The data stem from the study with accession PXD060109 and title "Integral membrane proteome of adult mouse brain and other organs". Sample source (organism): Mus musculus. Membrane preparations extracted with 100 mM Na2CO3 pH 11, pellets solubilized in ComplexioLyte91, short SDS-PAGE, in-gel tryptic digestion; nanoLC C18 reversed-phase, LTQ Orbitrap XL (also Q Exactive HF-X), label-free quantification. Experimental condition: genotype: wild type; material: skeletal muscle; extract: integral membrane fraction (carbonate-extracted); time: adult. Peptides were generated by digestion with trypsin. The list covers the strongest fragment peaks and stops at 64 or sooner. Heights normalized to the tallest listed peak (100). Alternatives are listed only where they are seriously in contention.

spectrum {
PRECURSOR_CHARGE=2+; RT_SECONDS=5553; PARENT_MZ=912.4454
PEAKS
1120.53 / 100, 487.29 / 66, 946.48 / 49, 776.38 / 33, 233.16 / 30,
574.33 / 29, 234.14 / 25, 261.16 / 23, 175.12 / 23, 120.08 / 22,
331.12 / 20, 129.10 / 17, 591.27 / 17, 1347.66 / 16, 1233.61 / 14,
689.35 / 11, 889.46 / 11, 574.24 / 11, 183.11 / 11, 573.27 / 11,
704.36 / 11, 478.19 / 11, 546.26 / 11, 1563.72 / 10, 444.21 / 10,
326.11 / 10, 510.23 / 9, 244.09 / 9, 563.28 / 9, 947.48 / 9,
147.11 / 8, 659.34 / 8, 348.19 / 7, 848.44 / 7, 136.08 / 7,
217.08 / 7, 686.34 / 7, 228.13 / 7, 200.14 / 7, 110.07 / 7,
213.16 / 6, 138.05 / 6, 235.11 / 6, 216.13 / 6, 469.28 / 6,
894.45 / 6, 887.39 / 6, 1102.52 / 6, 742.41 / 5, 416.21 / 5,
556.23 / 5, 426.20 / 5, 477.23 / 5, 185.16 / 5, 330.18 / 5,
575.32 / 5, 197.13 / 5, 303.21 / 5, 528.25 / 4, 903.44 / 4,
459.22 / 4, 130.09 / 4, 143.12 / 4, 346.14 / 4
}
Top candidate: IFSENIC[+71.0371]GLSDSPGVSK
Certainty: fairly high, 90%
PTMs: propionamide on C7 | Chemical formula: C78H126N20O28S | Error: -0.5 ppm | Intensity explained: 74% | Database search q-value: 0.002 | Source protein: Myosin-binding protein C, fast-type (Mybpc2, Q5XKE0) | Location: 1001-1017 | Organism: Mus musculus
Ions assigned: 120.08 Imm-F | 129.10 y1-H2O | 130.09 y1-NH3 | 147.11 y1 | 200.14 internal NI-CO | 216.13 y2-H2O | 217.08 internal SE | 228.13 internal NI | 233.16 a2 | 234.14 y2 | 235.11 internal FS | 244.09 internal EN | 261.16 b2 | 330.18 b3-H2O | 331.12 internal SEN | 348.19 b3 | 444.21 internal SENI | 459.22 b4-H2O | 469.28 y5-H2O | 477.23 b4 | 478.19 internal FSEN | 487.29 y5 | 563.28 a5 | 573.27 b5-H2O | 591.27 b5 | 686.34 b6-H2O | 689.35 y7 | 704.36 b6 | 776.38 y8 | 889.46 y9 | 903.44 precursor-H2O²⁺ | 946.48 y10 | 1102.52 y11-H2O | 1120.53 y11 | 1233.61 y12 | 1347.66 y13 | 1563.72 y15